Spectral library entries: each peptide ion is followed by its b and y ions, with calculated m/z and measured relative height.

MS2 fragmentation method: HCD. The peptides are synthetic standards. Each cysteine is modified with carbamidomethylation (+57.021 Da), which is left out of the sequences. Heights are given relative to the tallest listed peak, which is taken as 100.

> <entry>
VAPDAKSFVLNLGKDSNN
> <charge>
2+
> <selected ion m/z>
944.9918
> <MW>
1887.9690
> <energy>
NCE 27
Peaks
133.061,"1" y(1)
171.113,"6" b(2)
247.104,"2" y(2)
268.166,"1" b(3)
334.136,"2" y(3)
383.193,"1" b(4)
449.163,"2" y(4)
454.230,"6" b(5)
571.814,"1" b(11) 2+
577.258,"5" y(5)
582.325,"2" b(6)
634.279,"19" y(6)
669.357,"6" b(7)
718.381,"3" y(13) 2+
747.363,"9" y(7)
753.899,"14" y(14) 2+
778.428,"8" b(15) 2+
816.425,"5" b(8)
821.944,"4" b(16) 2+
859.939,"100" y(16) 2+
861.406,"13" y(8)
878.965,"11" b(17) 2+
895.458,"13" y(17) 2+
915.493,"8" b(9)
974.490,"15" y(9)
1028.578,"6" b(10)
1073.559,"7" y(10)
1142.620,"5" b(11)
1220.627,"6" y(11)
1255.704,"4" b(12)
1307.659,"13" y(12)
1312.726,"2" b(13)
1435.754,"3" y(13)
1440.821,"1" b(14)
1506.791,"1" y(14)
1555.848,"1" b(15)
1621.818,"1" y(15)
1718.871,"3" y(16)
//

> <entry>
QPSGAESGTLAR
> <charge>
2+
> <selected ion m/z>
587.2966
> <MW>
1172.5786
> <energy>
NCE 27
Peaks
175.119,"12" y(1)
246.156,"19" y(2)
359.240,"11" y(3)
474.741,"14" y(10) 2+
517.309,"36" y(5)
604.341,"93" y(6)
733.384,"100" y(7)
804.421,"12" y(8)
861.442,"8" y(9)
948.474,"13" y(10)
//

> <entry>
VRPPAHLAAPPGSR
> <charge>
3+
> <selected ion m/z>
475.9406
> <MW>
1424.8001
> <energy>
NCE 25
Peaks
175.119,"2" y(1)
256.177,"4" b(2)
257.143,"27" y(5) 2+
292.661,"3" y(6) 2+
329.693,"100" b(6) 2+
384.722,"3" y(8) 2+
386.235,"77" b(7) 2+
416.225,"13" y(4)
421.753,"83" b(8) 2+
453.251,"5" y(9) 2+
457.272,"75" b(9) 2+
505.798,"2" b(10) 2+
513.278,"87" y(5)
521.319,"21" b(5)
584.315,"45" y(6)
585.823,"15" y(12) 2+
655.352,"86" y(7)
658.378,"33" b(6)
768.436,"22" y(8)
771.462,"1" b(7)
842.500,"1" b(8)
913.537,"11" b(9)
//